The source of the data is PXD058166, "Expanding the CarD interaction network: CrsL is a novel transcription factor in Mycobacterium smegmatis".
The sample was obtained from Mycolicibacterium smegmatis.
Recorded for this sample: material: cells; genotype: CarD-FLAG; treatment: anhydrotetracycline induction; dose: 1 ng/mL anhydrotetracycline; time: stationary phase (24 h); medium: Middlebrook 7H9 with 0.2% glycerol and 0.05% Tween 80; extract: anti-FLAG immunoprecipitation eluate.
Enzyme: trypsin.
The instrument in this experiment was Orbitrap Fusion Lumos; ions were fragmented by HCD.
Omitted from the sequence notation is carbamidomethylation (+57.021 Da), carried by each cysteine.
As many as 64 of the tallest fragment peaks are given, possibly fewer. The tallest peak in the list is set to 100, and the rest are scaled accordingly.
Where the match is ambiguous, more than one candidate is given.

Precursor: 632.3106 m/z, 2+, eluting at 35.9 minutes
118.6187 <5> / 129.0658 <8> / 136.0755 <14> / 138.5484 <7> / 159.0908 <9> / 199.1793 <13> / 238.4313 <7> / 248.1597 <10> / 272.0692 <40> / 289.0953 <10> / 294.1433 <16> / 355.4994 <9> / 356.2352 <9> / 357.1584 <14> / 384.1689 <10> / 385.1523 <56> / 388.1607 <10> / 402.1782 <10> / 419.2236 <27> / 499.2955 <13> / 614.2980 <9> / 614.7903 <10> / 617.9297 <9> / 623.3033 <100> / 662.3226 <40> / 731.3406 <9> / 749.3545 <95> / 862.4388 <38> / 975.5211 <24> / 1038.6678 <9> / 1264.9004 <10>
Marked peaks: imm. W at 159.0908, y2 at 248.1597, b2-17 at 272.0692, b2 at 289.0953, b3-18 at 384.1689, b3-17 at 385.1523, int SGWG at 388.1607, b3 at 402.1782, y4 at 419.2236, parent-18(2+) at 623.3033, y6 at 662.3226, y7-18 at 731.3406, y7 at 749.3545, y8 at 862.4388, y9 at 975.5211
Top hit: QCLISGWGNTK
Estimated confidence: 99%
Backbone bonds with an ion: 6 of 10 | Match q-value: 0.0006 | Protein match: Serine protease 1 (PRSS1, P00760) | Location: 138-148 | Species: Bos taurus | Peptide ends: one end was not made by the enzyme